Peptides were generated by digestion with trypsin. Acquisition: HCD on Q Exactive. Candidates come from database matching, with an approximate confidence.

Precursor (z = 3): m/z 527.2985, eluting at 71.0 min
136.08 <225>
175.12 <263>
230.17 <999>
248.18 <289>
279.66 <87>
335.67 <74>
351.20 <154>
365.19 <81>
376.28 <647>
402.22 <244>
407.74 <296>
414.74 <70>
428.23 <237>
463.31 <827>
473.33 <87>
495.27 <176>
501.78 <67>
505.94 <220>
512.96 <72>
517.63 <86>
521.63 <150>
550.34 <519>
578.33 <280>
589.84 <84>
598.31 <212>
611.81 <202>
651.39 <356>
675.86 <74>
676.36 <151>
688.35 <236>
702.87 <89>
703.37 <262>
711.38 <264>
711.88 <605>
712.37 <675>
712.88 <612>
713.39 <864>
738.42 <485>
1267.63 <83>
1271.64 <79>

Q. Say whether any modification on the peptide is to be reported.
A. Yes, the peptide is modified: a TMT 6/10/11-plex tag on the N-terminus and a TMT 6/10/11-plex tag on K11.

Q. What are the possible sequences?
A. (tmt)-GDRGNISTSSK(tmt)
Confidence: 0.99

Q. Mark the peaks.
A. 230.17 tag ion, 279.66 b(3)++, 365.19 b(5)++, 376.28 y(1)+, 402.22 b(2)+, 463.31 y(2)+, 550.34 y(3)+, 589.84 y(9)++, 598.31 b(4)-NH3+, 651.39 y(4)+, 738.42 y(5)+

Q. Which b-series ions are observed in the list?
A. b2, b3 and b5.

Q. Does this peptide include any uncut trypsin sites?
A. 1, on the C-terminal side of R3.